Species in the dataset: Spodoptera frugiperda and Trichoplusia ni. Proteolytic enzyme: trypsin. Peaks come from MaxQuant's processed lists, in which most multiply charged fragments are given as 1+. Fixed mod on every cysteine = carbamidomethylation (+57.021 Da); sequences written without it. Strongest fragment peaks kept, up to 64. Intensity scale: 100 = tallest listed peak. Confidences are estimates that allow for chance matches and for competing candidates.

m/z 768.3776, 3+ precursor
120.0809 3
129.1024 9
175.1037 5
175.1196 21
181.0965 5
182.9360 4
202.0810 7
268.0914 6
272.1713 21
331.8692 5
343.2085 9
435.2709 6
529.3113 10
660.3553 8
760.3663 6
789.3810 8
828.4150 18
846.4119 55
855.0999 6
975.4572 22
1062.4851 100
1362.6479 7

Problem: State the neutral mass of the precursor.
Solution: With 1.00728 as the proton mass, (m/z − 1.00728) × 3 = 2302.111 Da.

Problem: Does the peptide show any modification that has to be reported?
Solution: None to report.

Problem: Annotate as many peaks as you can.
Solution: y1 at 175.1196, y2 at 272.1713, y3 at 343.2085, y5 at 529.3113, y6 at 660.3553, y7 at 789.3810, y8 at 846.4119, y9 at 975.4572, y10 at 1062.4851, y13 at 1362.6479, b8 at 828.4150, int(SN) at 202.0810

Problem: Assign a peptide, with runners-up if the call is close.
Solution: QLESAVAEISNVSEGEMSVAPR
Est. probability: 99%
Competing matches: nothing close

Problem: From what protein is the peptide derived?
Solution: Vigilin-like (LOC113506981, A0A7E5WZK8, Trichoplusia ni), residues 783 to 804; number of other genes with the same peptide: 1.